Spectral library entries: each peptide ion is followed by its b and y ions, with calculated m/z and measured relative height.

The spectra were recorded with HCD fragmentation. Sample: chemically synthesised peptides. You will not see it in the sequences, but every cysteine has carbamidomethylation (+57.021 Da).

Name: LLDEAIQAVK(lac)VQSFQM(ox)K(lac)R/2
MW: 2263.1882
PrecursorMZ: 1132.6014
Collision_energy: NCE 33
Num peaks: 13
175.119 56 y1
227.175 31 b2
342.202 57 b3
542.282 93 b5
650.329 29 y4
797.397 31 y5
884.429 46 y6
1012.488 69 y7
1111.556 69 y8
1311.673 100 y9
1410.741 37 y10
1481.778 46 y11
1609.837 46 y12

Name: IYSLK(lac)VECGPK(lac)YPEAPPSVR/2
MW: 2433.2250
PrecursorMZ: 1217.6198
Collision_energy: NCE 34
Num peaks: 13
175.119 24 y1
274.187 4 y2
277.155 7 b2
364.187 20 b3
458.272 10 y4
477.271 5 b4
555.325 100 y5
626.362 43 y6
677.387 9 b5
852.457 97 y8
1015.521 19 y9
1312.690 36 y11
1369.711 40 y12

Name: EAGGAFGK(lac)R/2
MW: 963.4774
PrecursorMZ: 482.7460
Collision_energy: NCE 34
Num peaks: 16
175.119 18 y1
201.087 7 b2
258.108 1 b3
290.166 12 y4^2+
315.130 1 b4
325.685 2 y5^2+
354.195 1 y6^2+
375.235 6 y2
382.706 1 y7^2+
386.167 1 b5
432.257 84 y3
579.325 100 y4
650.362 25 y5
707.383 19 y6
764.405 71 y7
835.442 8 y8